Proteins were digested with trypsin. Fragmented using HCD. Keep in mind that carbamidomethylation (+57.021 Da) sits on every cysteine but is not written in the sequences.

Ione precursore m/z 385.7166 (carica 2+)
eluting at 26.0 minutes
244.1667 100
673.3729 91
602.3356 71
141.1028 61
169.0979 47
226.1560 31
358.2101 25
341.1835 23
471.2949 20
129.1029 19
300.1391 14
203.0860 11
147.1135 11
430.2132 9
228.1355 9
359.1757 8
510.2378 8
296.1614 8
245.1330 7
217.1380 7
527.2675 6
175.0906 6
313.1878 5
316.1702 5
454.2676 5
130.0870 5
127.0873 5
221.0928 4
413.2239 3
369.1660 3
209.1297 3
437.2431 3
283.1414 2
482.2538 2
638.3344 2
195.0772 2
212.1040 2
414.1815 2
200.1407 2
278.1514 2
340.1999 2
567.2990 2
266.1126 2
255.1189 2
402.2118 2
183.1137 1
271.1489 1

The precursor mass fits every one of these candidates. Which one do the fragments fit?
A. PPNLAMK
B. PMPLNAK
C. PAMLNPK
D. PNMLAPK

Candidate C.

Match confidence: secure, 99%
Peak identities:
ion	m/z
y(1)-H2O	129.1029
y(1)-NH3	130.0870
a(2)	141.1028
y(1)	147.1135
b(2)	169.0979
internal AM-CO	175.0906
internal LN-CO	200.1407
internal AM	203.0860
internal NP	212.1040
internal ML-CO	217.1380
y(2)-H2O	226.1560
internal LN	228.1355
y(2)	244.1667
internal ML	245.1330
b(3)	300.1391
internal AML	316.1702
y(3)-H2O	340.1999
y(3)-NH3	341.1835
y(3)	358.2101
internal MLN	359.1757
b(4)	413.2239
internal AMLN	430.2132
y(4)-NH3	454.2676
y(4)	471.2949
b(5)-NH3	510.2378
b(5)	527.2675
y(5)	602.3356
y(6)	673.3729